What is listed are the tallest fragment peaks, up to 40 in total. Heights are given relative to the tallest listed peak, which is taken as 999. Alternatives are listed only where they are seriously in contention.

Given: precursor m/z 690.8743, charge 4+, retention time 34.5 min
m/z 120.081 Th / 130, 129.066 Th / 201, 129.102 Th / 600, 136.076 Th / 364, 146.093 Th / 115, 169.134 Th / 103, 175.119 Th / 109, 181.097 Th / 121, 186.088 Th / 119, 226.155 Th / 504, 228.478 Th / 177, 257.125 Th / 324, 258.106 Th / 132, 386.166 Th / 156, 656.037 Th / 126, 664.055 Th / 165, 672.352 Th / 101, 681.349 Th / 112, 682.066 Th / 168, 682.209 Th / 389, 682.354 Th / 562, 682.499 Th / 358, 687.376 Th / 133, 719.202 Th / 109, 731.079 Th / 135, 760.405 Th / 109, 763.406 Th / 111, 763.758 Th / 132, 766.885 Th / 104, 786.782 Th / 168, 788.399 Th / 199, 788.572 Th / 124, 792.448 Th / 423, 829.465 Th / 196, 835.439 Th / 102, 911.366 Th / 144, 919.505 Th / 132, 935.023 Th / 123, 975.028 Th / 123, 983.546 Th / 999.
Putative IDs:
1. AGQEPSPKPGTDVIPAAPRKPREFSK (prob. 0.90)
Share of listed intensity explained: 40% | Backbone bonds with an ion: 7 of 25 | Measured neutral mass: 2759.468 Da | Order not shown by the fragments: A1-G2, P5-S6, P7-K8, G10-K20, P21-K26
Peak labels: 983.546 -> y18++; 129.102 -> y1-H2O; 792.448 -> y22+++; 257.125 -> b3; 129.066 -> b2; 386.166 -> b4; 731.079 -> y20+++; 120.081 -> Imm-F; 656.037 -> y18+++; 935.023 -> y17++; 975.028 -> y18-NH3++; 763.406 -> y6

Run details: Species of origin: Homo sapiens. Conditions of this sample: strain: HEK-293T; material: nuclear extract; extract: mNeonGreen-Trap immunoprecipitation. Digestion was done with trypsin. Fragment spectra were generated by HCD and measured on Orbitrap Exploris 480.